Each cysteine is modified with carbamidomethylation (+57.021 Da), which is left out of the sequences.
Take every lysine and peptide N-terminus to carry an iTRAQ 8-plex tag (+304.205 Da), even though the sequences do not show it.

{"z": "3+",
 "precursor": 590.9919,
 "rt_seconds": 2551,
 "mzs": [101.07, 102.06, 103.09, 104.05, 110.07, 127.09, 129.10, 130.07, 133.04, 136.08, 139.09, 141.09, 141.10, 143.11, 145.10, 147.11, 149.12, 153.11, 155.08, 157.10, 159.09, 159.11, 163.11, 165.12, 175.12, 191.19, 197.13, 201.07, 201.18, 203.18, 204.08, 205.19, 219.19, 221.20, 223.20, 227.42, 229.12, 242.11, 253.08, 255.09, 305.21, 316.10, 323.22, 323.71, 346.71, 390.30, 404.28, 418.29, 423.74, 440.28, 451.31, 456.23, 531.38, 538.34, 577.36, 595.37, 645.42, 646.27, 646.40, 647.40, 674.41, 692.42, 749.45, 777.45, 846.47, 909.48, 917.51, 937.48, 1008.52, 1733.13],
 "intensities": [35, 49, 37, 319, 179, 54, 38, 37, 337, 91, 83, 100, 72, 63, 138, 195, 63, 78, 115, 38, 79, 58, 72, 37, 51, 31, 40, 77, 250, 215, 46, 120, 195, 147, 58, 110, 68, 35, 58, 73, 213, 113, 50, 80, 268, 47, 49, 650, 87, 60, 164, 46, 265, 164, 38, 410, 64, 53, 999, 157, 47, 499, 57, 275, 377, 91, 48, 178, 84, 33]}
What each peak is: {"451.31": "y1 +K", "538.34": "y2 +S", "595.37": "y3 +G", "692.42": "y4 +P", "346.71": "y4^2+", "418.29": "b1 +I", "531.38": "b2 +L", "646.40": "b3 +D", "777.45": "b4 +M", "937.48": "b5 +C", "1008.52": "b6 +A", "577.36": "y3-H2O", "674.41": "y4-H2O", "390.30": "a1", "749.45": "a4", "909.48": "a5", "127.09": "int. PG-CO", "155.08": "int. PG", "104.05": "immonium M", "133.04": "immonium C(cam)", "305.21": "tag ion"}
ID: ILDMCAAPGSK (99%)
Modified residues: only the fixed ones
Elemental formula: C62[13C]14H131N19[15N]2O22S2
Monoisotopic mass: 1769.9629 Da
Cleavages seen: 10 of 10
Precursor neutral mass: 1769.954 Da
Stretches of unproven order: none

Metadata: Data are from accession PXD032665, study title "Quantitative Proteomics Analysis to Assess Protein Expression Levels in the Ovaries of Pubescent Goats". Sample source (organism): Capra hircus. The sample: strain: Anhui white goat; material: ovary; itraq mix: prepubertal and pubertal ovaries. The digest was prepared with trypsin. Data were collected on Q Exactive HF.